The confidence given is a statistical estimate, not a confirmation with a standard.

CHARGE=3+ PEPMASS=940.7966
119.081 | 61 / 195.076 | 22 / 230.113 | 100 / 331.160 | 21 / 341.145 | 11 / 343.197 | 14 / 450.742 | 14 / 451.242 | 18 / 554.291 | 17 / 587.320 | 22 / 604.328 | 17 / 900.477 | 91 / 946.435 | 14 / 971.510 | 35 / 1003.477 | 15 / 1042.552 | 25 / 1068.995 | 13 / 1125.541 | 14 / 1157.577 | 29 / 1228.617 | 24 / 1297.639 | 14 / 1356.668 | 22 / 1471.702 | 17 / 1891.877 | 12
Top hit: TQTGALIMIFDSADGAADAAPAQAEEKK (prob. 90%)
Modifications: none; Formula: C120H194N32O44S; Precursor mass error: +1.1 ppm; Cleavages seen: 11 of 27; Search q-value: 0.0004; Precursor neutral mass: 2819.368 Da
Peaks accounted for: 230.113 -> b2+, 900.477 -> y8+, 971.510 -> y9+, 1157.577 -> y11+, 1042.552 -> y10+, 1228.617 -> y12+, 1356.668 -> y14+, 331.160 -> b3+, 604.328 -> y5+, 1471.702 -> y15+, 554.291 -> b6-H2O+, 450.742 -> y8++, 343.197 -> int TGAL, 946.435 -> y19++, 1891.877 -> y19+

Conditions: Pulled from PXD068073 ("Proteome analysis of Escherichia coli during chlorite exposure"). The sample under study is from Escherichia coli. Proteins were subjected to digestion with trypsin. The instrument used was Orbitrap Astral.